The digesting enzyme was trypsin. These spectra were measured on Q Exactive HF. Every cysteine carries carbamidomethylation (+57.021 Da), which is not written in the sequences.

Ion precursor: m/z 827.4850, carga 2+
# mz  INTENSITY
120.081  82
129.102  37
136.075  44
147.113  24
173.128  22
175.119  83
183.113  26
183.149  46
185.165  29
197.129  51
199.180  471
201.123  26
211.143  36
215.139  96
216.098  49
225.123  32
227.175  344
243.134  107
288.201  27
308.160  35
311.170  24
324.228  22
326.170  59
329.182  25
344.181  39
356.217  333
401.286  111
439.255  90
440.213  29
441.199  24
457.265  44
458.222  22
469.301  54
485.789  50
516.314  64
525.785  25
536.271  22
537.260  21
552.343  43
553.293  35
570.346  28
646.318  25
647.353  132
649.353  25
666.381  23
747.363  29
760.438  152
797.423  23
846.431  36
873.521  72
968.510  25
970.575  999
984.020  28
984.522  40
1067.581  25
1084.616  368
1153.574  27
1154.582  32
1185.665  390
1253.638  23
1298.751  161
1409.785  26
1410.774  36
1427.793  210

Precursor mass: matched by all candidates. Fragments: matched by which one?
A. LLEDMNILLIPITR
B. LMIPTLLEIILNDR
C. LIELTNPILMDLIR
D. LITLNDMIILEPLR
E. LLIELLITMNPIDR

C

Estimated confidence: 99%
Peak assignments: 175.119 [y1]; 183.149 [internal PI-CO]; 197.129 [internal LT-H2O]; 199.180 [a2]; 211.143 [internal PI]; 215.139 [internal LT]; 216.098 [internal TN]; 225.123 [internal IE-H2O]; 227.175 [b2]; 243.134 [internal IE]; 288.201 [y2]; 311.170 [internal LTN-H2O]; 324.228 [internal PIL]; 326.170 [internal ELT-H2O]; 329.182 [internal LTN]; 344.181 [internal ELT]; 356.217 [b3]; 401.286 [y3]; 457.265 [internal IELT]; 458.222 [internal ELTN]; 469.301 [b4]; 485.789 [y8^2+]; 516.314 [y4]; 552.343 [b5-H2O]; 570.346 [b5]; 647.353 [y5]; 666.381 [b6-H2O]; 760.438 [y6]; 873.521 [y7]; 970.575 [y8]; 1067.581 [y9-NH3]; 1084.616 [y9]; 1185.665 [y10]; 1298.751 [y11]; 1409.785 [y12-H2O]; 1410.774 [y12-NH3]; 1427.793 [y12]